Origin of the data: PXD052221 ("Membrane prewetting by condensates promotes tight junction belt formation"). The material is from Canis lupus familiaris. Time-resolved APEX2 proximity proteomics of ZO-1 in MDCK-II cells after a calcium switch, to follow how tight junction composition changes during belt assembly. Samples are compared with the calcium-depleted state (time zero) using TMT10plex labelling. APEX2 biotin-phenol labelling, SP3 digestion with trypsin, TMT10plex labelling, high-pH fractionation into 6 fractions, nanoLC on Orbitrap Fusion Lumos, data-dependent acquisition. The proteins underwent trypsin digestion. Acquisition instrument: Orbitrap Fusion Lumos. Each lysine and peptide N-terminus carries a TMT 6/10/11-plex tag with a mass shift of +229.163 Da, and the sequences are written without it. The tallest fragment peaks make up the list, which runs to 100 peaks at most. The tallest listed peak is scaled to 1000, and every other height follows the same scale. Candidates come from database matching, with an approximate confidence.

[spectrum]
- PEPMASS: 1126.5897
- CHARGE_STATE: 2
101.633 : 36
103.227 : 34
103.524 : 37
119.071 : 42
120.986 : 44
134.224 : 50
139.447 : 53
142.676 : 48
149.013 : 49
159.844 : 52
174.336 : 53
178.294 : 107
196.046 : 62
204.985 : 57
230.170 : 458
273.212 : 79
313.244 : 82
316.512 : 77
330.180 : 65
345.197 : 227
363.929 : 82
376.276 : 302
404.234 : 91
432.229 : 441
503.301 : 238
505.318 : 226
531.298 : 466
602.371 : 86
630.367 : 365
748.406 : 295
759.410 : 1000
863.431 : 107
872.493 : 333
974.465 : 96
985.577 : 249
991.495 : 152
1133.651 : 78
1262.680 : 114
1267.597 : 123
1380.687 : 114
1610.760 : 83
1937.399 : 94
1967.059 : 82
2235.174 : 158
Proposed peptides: {"DSVVEILFEQDNEEK": "99%"}
PTMs: only the fixed ones | Formula: C93[13C]8H160N20[15N]2O35 | Calculated monoisotopic mass: 2251.1626 Da | Intensity explained: 76% | Bond coverage: 12 of 14 | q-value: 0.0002 | Organism: Canis lupus | Order taken from the database: F8-E9, N12-E13
Peak assignments:
376.276  y1
505.318  y2
748.406  y4
863.431  y5
991.495  y6
1267.597  y8
1380.687  y9
345.197  b1
432.229  b2
531.298  b3
630.367  b4
759.410  b5
872.493  b6
985.577  b7
974.465  y6-NH3
404.234  a2
503.301  a3
602.371  a4
230.170  cleaved tag